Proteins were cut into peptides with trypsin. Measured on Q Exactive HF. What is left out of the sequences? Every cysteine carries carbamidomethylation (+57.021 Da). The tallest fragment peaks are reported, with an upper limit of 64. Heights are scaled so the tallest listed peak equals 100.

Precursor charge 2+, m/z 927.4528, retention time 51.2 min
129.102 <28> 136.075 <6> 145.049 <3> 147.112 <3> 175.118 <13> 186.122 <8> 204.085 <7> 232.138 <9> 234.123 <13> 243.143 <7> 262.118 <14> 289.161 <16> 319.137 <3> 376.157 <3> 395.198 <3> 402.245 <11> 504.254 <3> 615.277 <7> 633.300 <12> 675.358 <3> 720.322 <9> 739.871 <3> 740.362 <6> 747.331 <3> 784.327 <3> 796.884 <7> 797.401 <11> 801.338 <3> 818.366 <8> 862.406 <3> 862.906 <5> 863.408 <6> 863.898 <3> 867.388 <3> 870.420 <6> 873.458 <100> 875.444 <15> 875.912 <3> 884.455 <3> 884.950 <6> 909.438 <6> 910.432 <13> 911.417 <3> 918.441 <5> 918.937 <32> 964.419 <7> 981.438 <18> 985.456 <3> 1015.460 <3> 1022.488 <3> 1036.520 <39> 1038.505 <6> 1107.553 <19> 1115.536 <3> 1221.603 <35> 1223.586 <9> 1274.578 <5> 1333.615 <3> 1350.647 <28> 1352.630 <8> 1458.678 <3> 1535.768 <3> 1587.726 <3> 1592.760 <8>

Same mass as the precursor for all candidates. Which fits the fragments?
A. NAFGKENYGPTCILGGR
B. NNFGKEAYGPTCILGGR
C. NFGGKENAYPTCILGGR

C, which is NFGGKENAYPTCILGGR.

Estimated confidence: 99%
Assigned peaks:
136.075 imm. Y
175.118 y1
186.122 int. GK
232.138 y2
234.123 a2
243.143 int. GGK
262.118 b2
289.161 y3
319.137 b3
376.157 b4
402.245 y4
504.254 b5
615.277 b6-H2O
633.300 b6
675.358 y6
739.871 y13 2+
747.331 b7
796.884 y15 2+
801.338 b8-NH3
818.366 b8
870.420 y16 2+
873.458 y8
918.441 prec-H2O 2+
918.937 prec-NH3 2+
964.419 b9-NH3
981.438 b9
1036.520 y9
1107.553 y10
1221.603 y11
1333.615 y12-NH3
1350.647 y12
1535.768 y14
1592.760 y15